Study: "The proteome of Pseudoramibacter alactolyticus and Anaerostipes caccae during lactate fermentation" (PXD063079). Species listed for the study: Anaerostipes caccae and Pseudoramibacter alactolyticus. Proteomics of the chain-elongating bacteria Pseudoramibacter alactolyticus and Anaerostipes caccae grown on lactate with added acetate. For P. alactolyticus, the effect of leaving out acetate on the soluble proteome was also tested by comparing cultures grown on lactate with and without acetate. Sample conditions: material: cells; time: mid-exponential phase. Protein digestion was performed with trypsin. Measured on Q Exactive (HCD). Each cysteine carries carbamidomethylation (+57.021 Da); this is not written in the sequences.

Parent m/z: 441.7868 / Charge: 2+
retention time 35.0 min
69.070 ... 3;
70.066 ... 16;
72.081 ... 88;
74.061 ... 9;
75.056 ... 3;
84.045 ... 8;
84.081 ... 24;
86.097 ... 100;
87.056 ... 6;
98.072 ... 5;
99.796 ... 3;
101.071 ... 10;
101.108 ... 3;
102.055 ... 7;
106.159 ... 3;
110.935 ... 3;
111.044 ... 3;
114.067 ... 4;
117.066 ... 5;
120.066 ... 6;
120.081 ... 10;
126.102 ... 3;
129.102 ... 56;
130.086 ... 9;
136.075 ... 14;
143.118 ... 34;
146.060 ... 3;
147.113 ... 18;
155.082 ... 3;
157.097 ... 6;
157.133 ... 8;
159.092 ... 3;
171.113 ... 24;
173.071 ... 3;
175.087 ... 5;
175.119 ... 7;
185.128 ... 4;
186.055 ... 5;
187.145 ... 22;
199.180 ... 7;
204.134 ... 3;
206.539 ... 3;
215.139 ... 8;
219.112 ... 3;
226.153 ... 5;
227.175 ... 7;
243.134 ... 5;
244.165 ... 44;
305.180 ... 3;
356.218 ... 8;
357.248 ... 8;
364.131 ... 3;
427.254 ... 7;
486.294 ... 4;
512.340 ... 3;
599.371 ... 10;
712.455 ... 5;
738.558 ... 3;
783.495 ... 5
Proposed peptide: VALLEIPK
Estimated probability: 99%
Next best: none
Calculated monoisotopic mass: 881.5586 Da; Precursor error: +0.5 ppm; Explained intensity: 75%; Cleavages seen: 7 of 7; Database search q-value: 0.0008; Source protein: Putative cyclase (HMP0721_0502, E6MET0); Location: 78-85; Species: Pseudoramibacter alactolyticus; Neutral mass: 881.559 Da
Ion assignments:
70.066  Imm-P
72.081  Imm-V
84.045  Imm-E-H2O
84.081  Imm-K-NH3
86.097  Imm-L/I
101.108  Imm-K
102.055  Imm-E
129.102  y1-H2O
130.086  y1-NH3
143.118  a2
147.113  y1
157.133  int(AL-CO)
171.113  b2
185.128  int(AL)
199.180  int(LL-CO)
215.139  int(LE-CO)
226.153  y2-H2O
227.175  int(LL)
243.134  int(LE)
244.165  y2
356.218  int(LLE)
357.248  y3
427.254  int(ALLE)
486.294  y4
599.371  y5
712.455  y6
783.495  y7